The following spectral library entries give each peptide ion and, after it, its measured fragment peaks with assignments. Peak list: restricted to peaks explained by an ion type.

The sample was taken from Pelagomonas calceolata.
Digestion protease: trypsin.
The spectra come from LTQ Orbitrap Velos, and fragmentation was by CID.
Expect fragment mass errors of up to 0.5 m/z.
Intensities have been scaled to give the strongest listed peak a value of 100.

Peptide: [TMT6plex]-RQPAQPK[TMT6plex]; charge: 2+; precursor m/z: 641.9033
[376.23,16] = y1
[386.20,35] = b1
[473.36,100] = y2
[474.33,21] = y2 13C
[497.32,18] = b2-17
[514.22,15] = b2
[584.39,22] = y3-17
[601.49,12] = y3
[682.40,15] = b4
[769.49,46] = y5
[770.54,23] = y5 13C
[793.52,21] = b5-17
[810.51,43] = b5
[811.56,18] = b5 13C
[879.56,11] = a6 or y6-18
[880.56,24] = y6-17
[881.68,11] = y6-17 13C
[897.65,11] = y6
Confidence: very strong, 99%

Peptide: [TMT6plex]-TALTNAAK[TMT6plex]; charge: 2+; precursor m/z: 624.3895
[303.40,19] = a1
[331.23,52] = b1
[374.36,19] = a2
[376.30,80] = y1
[377.26,25] = y1 13C
[402.28,91] = b2
[403.29,20] = b2 13C
[447.34,67] = y2
[487.54,19] = a3
[515.43,89] = b3
[516.55,23] = b3 13C
[518.41,42] = y3
[632.47,36] = y4
[633.61,19] = y4 13C
[730.55,31] = b5
[733.54,100] = y5
[734.50,46] = y5 13C
[801.58,43] = b6
[802.72,19] = b6 13C
[846.62,52] = y6
[847.73,19] = y6 13C
[872.58,40] = b7
[873.69,20] = b7 13C
[917.62,52] = y7
[918.64,23] = y7 13C
Confidence: very strong, 99%